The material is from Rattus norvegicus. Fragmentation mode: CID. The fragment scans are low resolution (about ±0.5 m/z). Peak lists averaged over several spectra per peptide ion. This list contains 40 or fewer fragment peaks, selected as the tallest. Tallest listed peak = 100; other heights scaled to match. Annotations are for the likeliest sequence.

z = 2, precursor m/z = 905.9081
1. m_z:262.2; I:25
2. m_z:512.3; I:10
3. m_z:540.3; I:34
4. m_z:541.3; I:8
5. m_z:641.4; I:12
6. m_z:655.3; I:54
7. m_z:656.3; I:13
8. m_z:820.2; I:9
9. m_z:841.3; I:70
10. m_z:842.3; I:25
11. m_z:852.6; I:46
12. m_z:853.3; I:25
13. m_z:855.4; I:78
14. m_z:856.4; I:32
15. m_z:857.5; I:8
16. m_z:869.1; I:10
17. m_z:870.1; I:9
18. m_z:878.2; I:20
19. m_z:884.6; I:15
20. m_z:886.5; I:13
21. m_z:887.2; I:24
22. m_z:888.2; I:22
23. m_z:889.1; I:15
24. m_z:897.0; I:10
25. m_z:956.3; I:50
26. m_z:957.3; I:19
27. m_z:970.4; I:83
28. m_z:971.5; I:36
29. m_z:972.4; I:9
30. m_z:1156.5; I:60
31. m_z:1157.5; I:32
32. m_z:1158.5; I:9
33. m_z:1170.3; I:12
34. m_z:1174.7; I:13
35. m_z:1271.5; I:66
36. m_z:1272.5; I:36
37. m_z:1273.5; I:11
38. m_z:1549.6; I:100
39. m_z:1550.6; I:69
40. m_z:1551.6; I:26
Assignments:
m/z 262.2: y2 +SR
m/z 540.3: y4 +YD
m/z 655.3: y5 +D
m/z 841.3: y7 +AD
m/z 956.3: y8 +D
m/z 1170.3: y10 +VD
m/z 512.3: b4
m/z 641.4: b5 +E
m/z 855.4: b7 +VD
m/z 970.4: b8 +D
m/z 1156.5: b10 +AD
m/z 1271.5: b11 +D
m/z 1549.6: b13 +YD
m/z 897.0: precursor-18(2+)
m/z 541.3: y4 isotope
m/z 656.3: y5 isotope
m/z 842.3: y7 isotope
m/z 856.4: b7 isotope
m/z 957.3: y8 isotope
m/z 971.5: b8 isotope
m/z 1157.5: b10 isotope
m/z 1272.5: b11 isotope
m/z 1550.6: b13 isotope
Interpretation: IRLEEVDDADDYDSR (almost certain, 99%)
PTMs: none
Elemental formula: C74H115N21O32
Calculated monoisotopic mass: 1809.8017 Da
Explained intensity: 77%
Organism: Rattus norvegicus
Residues whose order the peaks leave open: I1-E4, V6-D7, A9-D10, Y12-D13, S14-R15